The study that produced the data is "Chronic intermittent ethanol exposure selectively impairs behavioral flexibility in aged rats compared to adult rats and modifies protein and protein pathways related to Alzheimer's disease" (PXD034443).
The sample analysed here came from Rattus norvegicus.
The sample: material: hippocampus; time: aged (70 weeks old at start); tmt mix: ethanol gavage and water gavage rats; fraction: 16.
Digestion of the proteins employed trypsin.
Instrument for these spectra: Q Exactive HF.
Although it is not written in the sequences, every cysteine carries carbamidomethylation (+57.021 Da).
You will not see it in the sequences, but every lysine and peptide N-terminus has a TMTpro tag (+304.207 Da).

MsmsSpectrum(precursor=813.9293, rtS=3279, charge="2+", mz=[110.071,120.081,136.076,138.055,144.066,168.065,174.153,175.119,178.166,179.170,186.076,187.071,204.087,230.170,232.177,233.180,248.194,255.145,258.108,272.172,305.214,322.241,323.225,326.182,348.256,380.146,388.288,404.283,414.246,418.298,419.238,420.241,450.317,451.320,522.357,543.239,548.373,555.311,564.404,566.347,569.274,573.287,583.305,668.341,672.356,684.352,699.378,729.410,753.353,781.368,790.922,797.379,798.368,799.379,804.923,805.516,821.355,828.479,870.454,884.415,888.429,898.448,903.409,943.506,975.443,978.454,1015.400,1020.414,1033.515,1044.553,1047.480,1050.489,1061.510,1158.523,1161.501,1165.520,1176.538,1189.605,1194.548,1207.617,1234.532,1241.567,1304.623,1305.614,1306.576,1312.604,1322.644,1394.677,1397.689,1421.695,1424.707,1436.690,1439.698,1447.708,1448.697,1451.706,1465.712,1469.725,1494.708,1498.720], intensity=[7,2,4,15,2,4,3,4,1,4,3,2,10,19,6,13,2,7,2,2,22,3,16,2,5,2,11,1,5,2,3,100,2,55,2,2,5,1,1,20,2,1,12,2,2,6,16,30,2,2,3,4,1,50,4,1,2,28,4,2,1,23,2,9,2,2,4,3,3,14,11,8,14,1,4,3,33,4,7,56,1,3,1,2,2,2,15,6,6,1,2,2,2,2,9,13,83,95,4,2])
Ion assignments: 451.320: y1, 566.347: y2, 729.410: y3, 828.479: y4, 943.506: y5, 1044.553: y6, 1207.617: y7, 420.241: b1, 583.305: b2, 684.352: b3, 799.379: b4, 898.448: b5, 1061.510: b6, 1176.538: b7, 1189.605: y7-H2O, 781.368: b4-H2O, 1158.523: b7-H2O, 555.311: a2, 870.454: a5, 1033.515: a6, 804.923: prec-H2O++, 380.146: int. YTD, 136.076: imm(Y), 305.214: intact tag
What it could be:
1. N[+0.9840]YTDVYDK	firm, 99%
Modified residues: deamidation on N1 | Monoisotopic mass: 1625.8434 Da | Matched intensity: 50% | Bonds covered: 7 of 7 | Protein: Guanine deaminase (Gda, Q9WTT6) | Position in protein: 260-267 | Neutral mass: 1625.844 Da | Order not fixed by the main ion series: none